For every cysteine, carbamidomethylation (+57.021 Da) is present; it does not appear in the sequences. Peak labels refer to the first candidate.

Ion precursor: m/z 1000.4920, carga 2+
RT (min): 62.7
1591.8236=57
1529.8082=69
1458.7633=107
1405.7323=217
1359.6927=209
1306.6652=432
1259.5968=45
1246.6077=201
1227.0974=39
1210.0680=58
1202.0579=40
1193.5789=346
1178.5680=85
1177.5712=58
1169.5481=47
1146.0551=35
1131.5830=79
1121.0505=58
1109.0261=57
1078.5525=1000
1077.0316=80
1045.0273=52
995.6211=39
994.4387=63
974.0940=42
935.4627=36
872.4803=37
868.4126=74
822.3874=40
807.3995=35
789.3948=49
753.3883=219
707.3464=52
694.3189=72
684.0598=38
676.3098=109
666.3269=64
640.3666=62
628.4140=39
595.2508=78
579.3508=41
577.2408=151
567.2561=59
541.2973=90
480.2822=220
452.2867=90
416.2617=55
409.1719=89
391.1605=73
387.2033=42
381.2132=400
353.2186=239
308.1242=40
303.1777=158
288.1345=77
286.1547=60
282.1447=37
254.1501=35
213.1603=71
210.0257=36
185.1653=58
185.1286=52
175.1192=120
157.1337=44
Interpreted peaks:
y1: 175.1192
y7: 753.3883
y8: 868.4126
y10: 1078.5525
y11: 1193.5789
y12: 1306.6652
y13: 1405.7323
y14: 1591.8236
b3: 308.1242
b4: 409.1719
b5: 595.2508
b6: 694.3189
b7: 807.3995
b4-H2O: 391.1605
b5-H2O: 577.2408
b6-H2O: 676.3098
b7-H2O: 789.3948
a5: 567.2561
a6: 666.3269
internal-WV: 286.1547
internal-TW: 288.1345
internal-TWV: 387.2033
First choice: SGYTWVLDPIDGTSSFVR, probability 0.99
Mods: none
Elemental formula: C91H134N22O29
Precursor mass error: +0.4 ppm
Explained intensity: 50%
Bond coverage: 9 of 17
Observed mass: 1998.969 Da
Further peaks fit a co-eluting peptide: VLEQAVIDMQEDLVQLR [z=2] - b2 213.1603, y3 416.2617, b5 541.2973, y5 628.4140, b6 640.3666, y7 872.4803, y9 1131.5830, y10 1246.6077, y11 1359.6927, y12 1458.7633, y13 1529.8082

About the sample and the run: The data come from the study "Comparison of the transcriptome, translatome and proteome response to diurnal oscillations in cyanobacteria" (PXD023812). The sample comes from Synechocystis sp. PCC 6803 substr. GT-I. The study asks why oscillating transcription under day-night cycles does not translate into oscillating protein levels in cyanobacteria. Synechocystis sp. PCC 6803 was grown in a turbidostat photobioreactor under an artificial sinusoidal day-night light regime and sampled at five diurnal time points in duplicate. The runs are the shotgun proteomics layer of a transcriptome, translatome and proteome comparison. Sample conditions: strain: PCC 6803 substrain GT-I; material: cells; medium: BG-11; setting: turbidostat photobioreactor, artificial day-night light regime, 7% CO2. The digesting enzyme was trypsin. Setup: Q Exactive HF, HCD.